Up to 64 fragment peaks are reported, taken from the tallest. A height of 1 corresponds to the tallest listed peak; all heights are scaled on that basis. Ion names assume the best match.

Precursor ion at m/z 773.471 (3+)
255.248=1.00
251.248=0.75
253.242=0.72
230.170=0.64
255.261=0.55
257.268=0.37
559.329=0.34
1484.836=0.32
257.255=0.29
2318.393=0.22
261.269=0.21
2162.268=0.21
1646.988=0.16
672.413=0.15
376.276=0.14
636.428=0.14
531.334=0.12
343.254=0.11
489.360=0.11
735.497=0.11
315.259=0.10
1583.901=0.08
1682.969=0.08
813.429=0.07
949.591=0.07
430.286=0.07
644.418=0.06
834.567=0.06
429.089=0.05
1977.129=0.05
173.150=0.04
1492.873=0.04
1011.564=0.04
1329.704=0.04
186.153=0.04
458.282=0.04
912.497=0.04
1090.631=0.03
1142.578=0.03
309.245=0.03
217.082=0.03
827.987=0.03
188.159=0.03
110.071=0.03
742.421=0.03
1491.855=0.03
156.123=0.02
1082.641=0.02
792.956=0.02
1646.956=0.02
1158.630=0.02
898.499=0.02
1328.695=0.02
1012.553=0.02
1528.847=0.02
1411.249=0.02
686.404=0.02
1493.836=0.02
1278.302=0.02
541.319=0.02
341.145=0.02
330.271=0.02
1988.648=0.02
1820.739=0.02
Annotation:
  230.17 intact tag
  559.33 b3
  1484.84 b9
  2318.39 precursor
  1646.99 y10
  672.41 b4
  376.28 y1
  636.43 y3
  531.33 a3
  343.25 b1
  489.36 y2
  735.50 y4
  315.26 a1
  1583.90 b10
  1682.97 b11
  813.43 internal PENK[+229.1629]D
  949.59 y6
  430.29 b2
  644.42 a4
  834.57 y5
  912.50 internal PENK[+229.1629]DV
  1012.55 b7
  686.40 internal NK[+229.1629]DV
  541.32 b3-H2O
  341.15 internal PEN
Candidate sequences:
1. [+229.1629]-LSELPENK[+229.1629]DVVFLK[+229.1629], confident
Modifications: a TMT 6/10/11-plex tag on the N-terminus, a TMT 6/10/11-plex tag on K8 and a TMT 6/10/11-plex tag on K14 | Intensity explained: 40%

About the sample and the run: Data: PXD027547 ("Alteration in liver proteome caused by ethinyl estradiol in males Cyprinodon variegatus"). The biological material was derived from Cyprinodon variegatus. Conditions of this sample: run type: fraction series; material: liver; sex: male; TMT mix: 5 ethinyl estradiol 100 ng/L pools and 5 solvent control (DMSO) pools; time: 7 days exposure. Digest: trypsin. The mass spectrometer was LTQ Orbitrap Elite.